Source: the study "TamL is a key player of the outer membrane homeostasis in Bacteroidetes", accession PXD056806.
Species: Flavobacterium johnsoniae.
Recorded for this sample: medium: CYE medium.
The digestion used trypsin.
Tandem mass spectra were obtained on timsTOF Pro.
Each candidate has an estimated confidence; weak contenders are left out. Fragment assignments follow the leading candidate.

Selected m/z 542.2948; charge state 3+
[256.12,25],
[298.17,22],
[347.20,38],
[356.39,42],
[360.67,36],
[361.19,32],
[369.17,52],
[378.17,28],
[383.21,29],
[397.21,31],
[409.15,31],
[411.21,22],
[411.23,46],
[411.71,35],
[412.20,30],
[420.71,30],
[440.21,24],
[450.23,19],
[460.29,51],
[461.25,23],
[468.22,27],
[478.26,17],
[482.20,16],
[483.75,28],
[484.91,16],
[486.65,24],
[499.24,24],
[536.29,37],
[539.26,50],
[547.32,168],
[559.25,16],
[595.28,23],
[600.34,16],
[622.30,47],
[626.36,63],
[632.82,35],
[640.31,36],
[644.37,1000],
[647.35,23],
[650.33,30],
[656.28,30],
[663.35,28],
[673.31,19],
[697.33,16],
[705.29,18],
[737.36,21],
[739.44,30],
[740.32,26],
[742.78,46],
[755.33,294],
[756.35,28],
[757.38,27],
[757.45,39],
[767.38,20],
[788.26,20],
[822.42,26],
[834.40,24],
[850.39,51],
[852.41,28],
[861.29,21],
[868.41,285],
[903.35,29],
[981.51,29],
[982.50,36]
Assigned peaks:
347.20 → y3
460.29 → y4
547.32 → y5
644.37 → y6
757.45 → y7
539.26 → b5
640.31 → b6
755.33 → b7
378.17 → b7(2+)
868.41 → b8
981.51 → b9
626.36 → y6-H2O
739.44 → y7-H2O
622.30 → b6-H2O
369.17 → b7-H2O(2+)
850.39 → b8-H2O
536.29 → precursor-H2O(3+)
468.22 → internal-THQT
Potential peptides:
  TATHQTDILPSLATR [0.99]
Mods: none | Elemental formula: C69H117N21O24 | Explained intensity: 66% | Backbone bonds with an ion: 8 of 14 | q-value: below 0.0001 | Protein's organism: Flavobacterium johnsoniae | Residues whose order the peaks leave open: T1-Q5, A13-R15